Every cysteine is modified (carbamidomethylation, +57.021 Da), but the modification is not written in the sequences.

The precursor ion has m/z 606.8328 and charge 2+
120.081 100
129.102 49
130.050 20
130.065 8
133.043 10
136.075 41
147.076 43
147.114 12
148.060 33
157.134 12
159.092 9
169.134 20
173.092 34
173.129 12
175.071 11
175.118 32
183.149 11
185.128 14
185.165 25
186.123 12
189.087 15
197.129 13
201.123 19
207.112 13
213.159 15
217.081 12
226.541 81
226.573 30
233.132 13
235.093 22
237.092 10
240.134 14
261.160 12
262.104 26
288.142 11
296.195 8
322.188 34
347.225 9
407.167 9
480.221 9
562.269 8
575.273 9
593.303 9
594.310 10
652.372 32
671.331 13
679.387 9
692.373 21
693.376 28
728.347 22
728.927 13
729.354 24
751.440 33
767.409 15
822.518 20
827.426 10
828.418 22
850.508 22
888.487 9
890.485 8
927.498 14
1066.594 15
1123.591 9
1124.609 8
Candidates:
  RGIIPDVVTDQ	99%
Mods: none
Formula: C52H89N15O18
Precursor mass error: +0.0 ppm
Share of listed intensity explained: 17%
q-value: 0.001
Protein's organism: Fervidobacterium pennivorans
Cleavage: one end was not made by the enzyme
Stretches of unproven order: R1-D6
Fragment ions: y(1)-NH3 = 130.05; y(1) = 147.08; y(2) = 262.10; b(6) = 652.37; b(7) = 751.44; a(8) = 822.52; b(8) = 850.51; b(10) = 1066.59

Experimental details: In terms of species, the sample is from Fervidobacterium pennivorans DSM 9078. Recorded for this sample: strain: DSM 9078; genome: CP003260. Digestion of the proteins employed trypsin. The experiment used Orbitrap Exploris 480 as its mass spectrometer.